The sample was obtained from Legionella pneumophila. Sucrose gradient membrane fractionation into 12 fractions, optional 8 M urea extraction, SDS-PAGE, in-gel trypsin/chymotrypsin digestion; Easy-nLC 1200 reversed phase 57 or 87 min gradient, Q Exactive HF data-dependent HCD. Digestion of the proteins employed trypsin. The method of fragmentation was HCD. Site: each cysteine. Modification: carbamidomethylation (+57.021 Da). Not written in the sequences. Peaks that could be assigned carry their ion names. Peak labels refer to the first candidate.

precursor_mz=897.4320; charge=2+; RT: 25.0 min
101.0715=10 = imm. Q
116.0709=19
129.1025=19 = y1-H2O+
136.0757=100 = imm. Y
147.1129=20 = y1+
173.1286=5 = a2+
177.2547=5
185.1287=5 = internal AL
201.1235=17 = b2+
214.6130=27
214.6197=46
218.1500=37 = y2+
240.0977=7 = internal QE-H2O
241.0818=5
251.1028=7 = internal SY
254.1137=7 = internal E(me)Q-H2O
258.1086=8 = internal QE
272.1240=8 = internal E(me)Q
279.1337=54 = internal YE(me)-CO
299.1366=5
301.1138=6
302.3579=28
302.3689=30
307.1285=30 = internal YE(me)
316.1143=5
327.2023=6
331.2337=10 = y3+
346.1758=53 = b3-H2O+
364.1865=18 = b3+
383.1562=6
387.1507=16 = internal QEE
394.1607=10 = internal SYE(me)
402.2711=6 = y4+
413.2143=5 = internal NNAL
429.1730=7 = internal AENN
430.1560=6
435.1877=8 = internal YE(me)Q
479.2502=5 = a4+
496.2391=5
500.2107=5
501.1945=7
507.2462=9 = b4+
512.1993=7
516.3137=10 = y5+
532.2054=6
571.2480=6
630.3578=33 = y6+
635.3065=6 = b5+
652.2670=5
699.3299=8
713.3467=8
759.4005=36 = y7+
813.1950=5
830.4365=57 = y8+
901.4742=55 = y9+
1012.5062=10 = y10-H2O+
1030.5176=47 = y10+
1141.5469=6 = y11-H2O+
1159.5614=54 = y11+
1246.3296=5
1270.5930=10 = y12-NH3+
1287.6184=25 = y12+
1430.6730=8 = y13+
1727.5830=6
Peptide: LSYE(me)QEEAAENNALAK
Probability: 0.90
Mods: methylation on E4
Chemical formula: C76H120N20O30
Explained intensity: 76%
Cleavages seen: 14 of 15
Order taken from the database: L1-S2